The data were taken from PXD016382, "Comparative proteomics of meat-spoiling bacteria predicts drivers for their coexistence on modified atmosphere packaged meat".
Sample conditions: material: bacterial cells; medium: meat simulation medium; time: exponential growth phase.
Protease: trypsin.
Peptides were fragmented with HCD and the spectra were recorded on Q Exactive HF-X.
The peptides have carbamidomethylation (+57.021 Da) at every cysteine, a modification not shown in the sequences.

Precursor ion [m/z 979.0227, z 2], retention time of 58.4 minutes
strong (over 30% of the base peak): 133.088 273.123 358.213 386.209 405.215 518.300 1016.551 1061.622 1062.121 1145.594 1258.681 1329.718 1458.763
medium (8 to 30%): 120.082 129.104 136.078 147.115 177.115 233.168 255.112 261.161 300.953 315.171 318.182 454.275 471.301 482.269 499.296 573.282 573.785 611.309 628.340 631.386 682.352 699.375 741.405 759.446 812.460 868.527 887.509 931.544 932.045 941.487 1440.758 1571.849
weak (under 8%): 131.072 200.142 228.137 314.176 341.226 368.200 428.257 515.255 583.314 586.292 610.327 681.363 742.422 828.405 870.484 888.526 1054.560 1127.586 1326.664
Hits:
  ASNLIEALEEQQLISGNK 90%
Chemical formula: C83H141N23O31 | Matched intensity: 72% | Bonds covered: 15 of 17 | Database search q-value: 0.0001 | Order not shown by the fragments: A1-N3
Identified fragments:
405.22 y4
386.21 b4
1458.76 y13
273.12 b3
1145.59 y10
1329.72 y12
358.21 a4
1258.68 y11
1016.55 y9
518.30 y5
499.30 b5
318.18 y3
699.38 b7
1571.85 y14
631.39 y6
887.51 y8
759.45 y7
628.34 b6
471.30 a5
812.46 b8
129.10 y1-H2O
1440.76 y13-H2O
147.12 y1
682.35 b7-NH3
315.17 internal-SNL
482.27 b5-NH3
261.16 y2
255.11 b3-H2O
611.31 b6-NH3
228.14 internal-NL
1326.66 b12
742.42 y7-NH3
870.48 y8-NH3
681.36 b7-H2O
610.33 b6-H2O
368.20 b4-H2O
1127.59 y10-H2O
341.23 internal-NLI
200.14 internal-NL-CO
428.26 internal-SNLI
314.18 internal-IEA